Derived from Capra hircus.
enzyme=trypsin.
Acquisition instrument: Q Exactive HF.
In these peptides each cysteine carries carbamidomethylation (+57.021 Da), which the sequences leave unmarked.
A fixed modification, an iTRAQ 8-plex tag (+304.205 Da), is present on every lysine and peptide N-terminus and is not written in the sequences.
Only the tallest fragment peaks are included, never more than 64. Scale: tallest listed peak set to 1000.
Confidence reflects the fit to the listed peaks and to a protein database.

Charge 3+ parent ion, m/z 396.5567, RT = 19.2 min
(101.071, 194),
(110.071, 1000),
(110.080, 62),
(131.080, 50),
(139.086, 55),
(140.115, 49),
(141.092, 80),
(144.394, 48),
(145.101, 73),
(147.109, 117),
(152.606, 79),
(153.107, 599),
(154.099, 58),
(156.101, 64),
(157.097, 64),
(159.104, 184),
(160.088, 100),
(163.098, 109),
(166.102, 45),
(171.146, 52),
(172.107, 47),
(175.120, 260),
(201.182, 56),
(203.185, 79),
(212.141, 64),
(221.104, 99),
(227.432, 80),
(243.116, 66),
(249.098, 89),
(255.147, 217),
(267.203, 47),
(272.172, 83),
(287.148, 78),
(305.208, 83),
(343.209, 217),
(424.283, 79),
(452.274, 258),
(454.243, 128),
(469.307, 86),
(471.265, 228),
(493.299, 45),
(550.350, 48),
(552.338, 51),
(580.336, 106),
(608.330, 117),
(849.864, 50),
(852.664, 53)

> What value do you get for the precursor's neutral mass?
The m/z less the proton mass (1.00728), all multiplied by 3, is 1186.648 Da.

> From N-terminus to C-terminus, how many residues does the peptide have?
7 residues in total.

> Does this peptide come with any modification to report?
Modifications to report: none.

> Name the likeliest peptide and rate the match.
FQHQAPR - secure, 98%

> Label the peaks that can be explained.
101.07 is imm Q, 110.07 is imm H, 172.11 is y3^2, 175.12 is y1, 255.15 is y2-17, 272.17 is y2, 343.21 is y3, 424.28 is a1, 452.27 is b1, 454.24 is y4-17, 471.27 is y4, 552.34 is a2, 580.34 is b2, 608.33 is y5

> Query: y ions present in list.
y1, y2, y3, y4 and y5.

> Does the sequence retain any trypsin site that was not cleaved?
Missed cleavages: none.

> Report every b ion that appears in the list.
b1 and b2.

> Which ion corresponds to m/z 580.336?
m/z 580.336 is identified as b2, representing the first 2 residues (FQ), charge 1+.